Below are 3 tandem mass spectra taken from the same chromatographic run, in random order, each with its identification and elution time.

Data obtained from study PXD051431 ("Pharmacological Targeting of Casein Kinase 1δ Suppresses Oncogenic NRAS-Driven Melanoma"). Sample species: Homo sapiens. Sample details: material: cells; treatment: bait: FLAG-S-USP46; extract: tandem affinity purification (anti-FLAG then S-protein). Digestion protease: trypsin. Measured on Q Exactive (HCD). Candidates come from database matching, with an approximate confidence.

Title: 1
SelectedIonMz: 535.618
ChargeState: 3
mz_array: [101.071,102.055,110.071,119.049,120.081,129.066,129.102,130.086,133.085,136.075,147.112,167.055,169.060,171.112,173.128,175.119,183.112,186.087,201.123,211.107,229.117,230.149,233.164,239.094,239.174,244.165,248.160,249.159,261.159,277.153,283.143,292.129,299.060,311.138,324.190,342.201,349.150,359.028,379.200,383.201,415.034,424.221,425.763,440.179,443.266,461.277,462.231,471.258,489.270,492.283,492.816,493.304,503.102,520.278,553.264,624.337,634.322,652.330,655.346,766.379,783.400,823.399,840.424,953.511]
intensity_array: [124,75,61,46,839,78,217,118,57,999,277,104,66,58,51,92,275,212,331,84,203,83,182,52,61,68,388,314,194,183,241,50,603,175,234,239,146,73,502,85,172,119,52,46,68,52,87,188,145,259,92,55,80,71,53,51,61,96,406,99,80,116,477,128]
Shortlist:
  EVLFYLGQYIMTK (prob. 99%)
Identified fragments: 101.071 -> immonium Q; 102.055 -> a1; 120.081 -> immonium F; 129.102 -> y1-H2O; 130.086 -> y1-NH3; 136.075 -> immonium Y; 147.112 -> y1; 171.112 -> internal LG; 186.087 -> internal GQ; 201.123 -> a2; 211.107 -> b2-H2O; 229.117 -> b2; 230.149 -> y2-H2O; 233.164 -> internal LF-CO; 248.160 -> y2; 249.159 -> internal YL-CO; 261.159 -> internal LF; 277.153 -> internal YL; 283.143 -> internal FY-CO; 292.129 -> internal QY; 311.138 -> internal FY; 324.190 -> b3-H2O; 342.201 -> b3; 349.150 -> internal GQY; 379.200 -> y3; 383.201 -> y6-H2O++; 424.221 -> internal LFY; 461.277 -> a4; 462.231 -> internal YLGQ; 471.258 -> b4-H2O; 489.270 -> b4; 492.283 -> y4; 624.337 -> a5; 634.322 -> b5-H2O; 652.330 -> b5; 655.346 -> y5; 766.379 -> y6-NH3; 783.400 -> y6; 823.399 -> y7-NH3; 840.424 -> y7; 953.511 -> y8
Eluted at 81.0 min

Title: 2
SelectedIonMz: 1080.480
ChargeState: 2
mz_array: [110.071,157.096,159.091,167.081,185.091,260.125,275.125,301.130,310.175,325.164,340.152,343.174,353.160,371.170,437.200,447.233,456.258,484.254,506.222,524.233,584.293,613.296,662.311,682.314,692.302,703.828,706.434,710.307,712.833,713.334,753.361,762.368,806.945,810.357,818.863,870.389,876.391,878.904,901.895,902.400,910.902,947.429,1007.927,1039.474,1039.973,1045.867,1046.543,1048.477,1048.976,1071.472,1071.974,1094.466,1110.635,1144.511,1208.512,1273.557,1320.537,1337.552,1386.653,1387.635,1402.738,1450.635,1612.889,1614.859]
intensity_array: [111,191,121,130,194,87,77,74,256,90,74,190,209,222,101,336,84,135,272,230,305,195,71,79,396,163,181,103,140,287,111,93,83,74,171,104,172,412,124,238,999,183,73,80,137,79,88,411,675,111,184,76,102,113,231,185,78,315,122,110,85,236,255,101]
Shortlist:
  (pyro)-QEVPSWLENM(ox)AYEHHYK (prob. 99%)
Identified fragments: 110.071 -> immonium H; 157.096 -> internal PS-CO; 159.091 -> immonium W; 167.081 -> internal PS-H2O; 185.091 -> internal PS; 275.125 -> internal HH; 301.130 -> internal HY; 310.175 -> y2; 340.152 -> b3; 353.160 -> internal PSW-H2O; 371.170 -> internal PSW; 437.200 -> b4; 447.233 -> y3; 484.254 -> internal PSWL; 506.222 -> b5-H2O; 524.233 -> b5; 584.293 -> y4; 613.296 -> internal PSWLE; 682.314 -> a6; 692.302 -> b6-H2O; 710.307 -> b6; 713.334 -> y5; 810.357 -> y12-NH3++; 818.863 -> y12++; 876.391 -> y6; 878.904 -> y14-CH4SO++; 901.895 -> y14-H2O++; 902.400 -> y14-NH3++; 910.902 -> y14++; 947.429 -> y7; 1048.477 -> b9-H2O; 1071.472 -> prec-H2O++; 1071.974 -> prec-H2O++ M+1; 1094.466 -> y8; 1144.511 -> y9-CH4SO; 1208.512 -> y9; 1273.557 -> y10-CH4SO; 1320.537 -> y10-NH3; 1337.552 -> y10; 1450.635 -> y11
Eluted at 66.6 min

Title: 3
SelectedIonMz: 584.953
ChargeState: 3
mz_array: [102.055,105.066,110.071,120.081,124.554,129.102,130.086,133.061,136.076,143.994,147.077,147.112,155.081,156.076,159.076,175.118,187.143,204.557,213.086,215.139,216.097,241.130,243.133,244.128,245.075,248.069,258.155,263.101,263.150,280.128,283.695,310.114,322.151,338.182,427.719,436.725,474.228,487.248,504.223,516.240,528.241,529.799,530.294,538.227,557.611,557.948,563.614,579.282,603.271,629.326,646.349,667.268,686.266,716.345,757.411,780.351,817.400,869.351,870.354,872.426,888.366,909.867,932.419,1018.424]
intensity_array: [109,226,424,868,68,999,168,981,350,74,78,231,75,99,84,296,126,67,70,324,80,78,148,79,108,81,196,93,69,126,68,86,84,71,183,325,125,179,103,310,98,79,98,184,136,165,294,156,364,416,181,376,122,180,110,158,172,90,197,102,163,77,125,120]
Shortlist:
  TREELKDTLESEM(ox)R (prob. 99%)
Identified fragments: 102.055 -> immonium E; 175.118 -> y1; 241.130 -> b2-NH3; 258.155 -> b2; 322.151 -> y2; 427.719 -> b7-H2O++; 436.725 -> b7++; 474.228 -> y4-CH4SO; 487.248 -> b8++; 516.240 -> b4; 538.227 -> y4; 563.614 -> prec-CH4SO+++; 579.282 -> prec-NH3+++; 603.271 -> y5-CH4SO; 629.326 -> b5; 667.268 -> y5; 716.345 -> b12++; 757.411 -> b6; 780.351 -> y6; 817.400 -> y13-H2O++
Eluted at 37.5 min